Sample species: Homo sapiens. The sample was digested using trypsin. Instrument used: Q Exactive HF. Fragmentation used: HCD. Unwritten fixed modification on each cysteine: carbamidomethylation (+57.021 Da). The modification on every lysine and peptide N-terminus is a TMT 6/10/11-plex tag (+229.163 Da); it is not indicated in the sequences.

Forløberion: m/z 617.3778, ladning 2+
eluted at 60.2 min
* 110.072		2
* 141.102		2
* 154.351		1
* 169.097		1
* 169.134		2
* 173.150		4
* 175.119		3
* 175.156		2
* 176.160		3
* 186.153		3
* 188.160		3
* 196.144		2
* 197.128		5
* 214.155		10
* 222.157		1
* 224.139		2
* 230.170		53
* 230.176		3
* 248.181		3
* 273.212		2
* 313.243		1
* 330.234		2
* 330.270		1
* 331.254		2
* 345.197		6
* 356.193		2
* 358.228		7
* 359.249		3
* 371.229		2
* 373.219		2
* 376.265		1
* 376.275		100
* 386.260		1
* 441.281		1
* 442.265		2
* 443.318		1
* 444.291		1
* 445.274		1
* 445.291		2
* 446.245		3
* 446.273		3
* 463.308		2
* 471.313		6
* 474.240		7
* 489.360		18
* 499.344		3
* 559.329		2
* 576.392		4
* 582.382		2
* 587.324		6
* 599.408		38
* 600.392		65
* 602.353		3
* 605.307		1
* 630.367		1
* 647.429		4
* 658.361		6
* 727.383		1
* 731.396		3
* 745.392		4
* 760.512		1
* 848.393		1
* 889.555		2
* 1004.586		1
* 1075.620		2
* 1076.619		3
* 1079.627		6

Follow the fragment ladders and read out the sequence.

The precursor m/z of 617.3778 at charge 2+ translates to a neutral mass of 1232.741 Da.

y ions: C-terminus first, starting mass water plus a proton (19.018):
y1 376.275: +357.257 = K(+229.16)
y2 489.360: +113.085 = L/I
y3 576.392: +87.032 = S
y4 647.429: +71.037 = A
y5 760.512: +113.083 = L/I
y6 889.555: +129.043 = E
Whole peptide (MH+) minus the last y ion: 344.19 = D with the terminal +229.16

Here is the b series, read from the N-terminus and starting from a proton (1.007):
b1 345.197: +344.190 = D with the terminal +229.16
b2 474.240: +129.043 = E
b3 587.324: +113.084 = L/I
b4 658.361: +71.037 = A
b5 745.392: +87.031 = S
Gap between the last b ion and the whole peptide (MH+, less water): 470.35 = a gap that fits K(+229.16) + L/I (order open)

It matches DELASLK, which is 1232.738 Da by calculation. These steps cannot tell L from I.

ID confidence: secure
Fragment assignments: 376.275 is y1, 489.360 is y2, 576.392 is y3, 647.429 is y4, 760.512 is y5, 889.555 is y6, 345.197 is b1, 474.240 is b2, 587.324 is b3, 658.361 is b4, 745.392 is b5, 359.249 is y1-NH3, 727.383 is b5-H2O, 446.245 is a2, 559.329 is a3, 630.367 is a4, 230.170 is intact tag